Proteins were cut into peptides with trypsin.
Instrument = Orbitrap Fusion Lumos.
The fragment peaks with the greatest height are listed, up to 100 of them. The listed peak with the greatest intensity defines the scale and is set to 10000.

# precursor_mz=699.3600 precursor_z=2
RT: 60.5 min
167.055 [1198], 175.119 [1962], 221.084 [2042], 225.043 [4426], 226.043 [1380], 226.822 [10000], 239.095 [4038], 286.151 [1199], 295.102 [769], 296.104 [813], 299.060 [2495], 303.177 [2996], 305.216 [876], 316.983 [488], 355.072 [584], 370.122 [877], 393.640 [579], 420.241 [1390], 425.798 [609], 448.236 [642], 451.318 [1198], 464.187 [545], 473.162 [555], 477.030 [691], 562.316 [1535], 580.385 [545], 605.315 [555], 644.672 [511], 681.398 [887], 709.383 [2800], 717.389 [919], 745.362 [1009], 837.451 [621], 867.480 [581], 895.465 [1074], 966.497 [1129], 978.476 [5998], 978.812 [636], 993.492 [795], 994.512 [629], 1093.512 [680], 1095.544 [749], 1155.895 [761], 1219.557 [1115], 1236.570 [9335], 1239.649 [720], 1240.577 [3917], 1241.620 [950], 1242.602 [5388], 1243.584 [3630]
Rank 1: [+304.2071]-DAAFWAEQR (prob. 99%)
PTMs: a TMTpro tag on the N-terminus | Formula: C57[13C]7H93N15[15N]2O18 | Monoisotopic mass: 1396.7060 Da | Precursor mass error: -0.4 ppm | Intensity explained: 24% | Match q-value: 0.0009 | Precursor neutral mass: 1396.705 Da | Order not shown by the fragments: none
Peak identities:
* 175.119 = y1
* 303.177 = y2
* 978.476 = y8
* 420.241 = b1
* 562.316 = b3
* 709.383 = b4
* 895.465 = b5
* 966.497 = b6
* 1095.544 = b7
* 286.151 = y2-NH3
* 305.216 = intact tag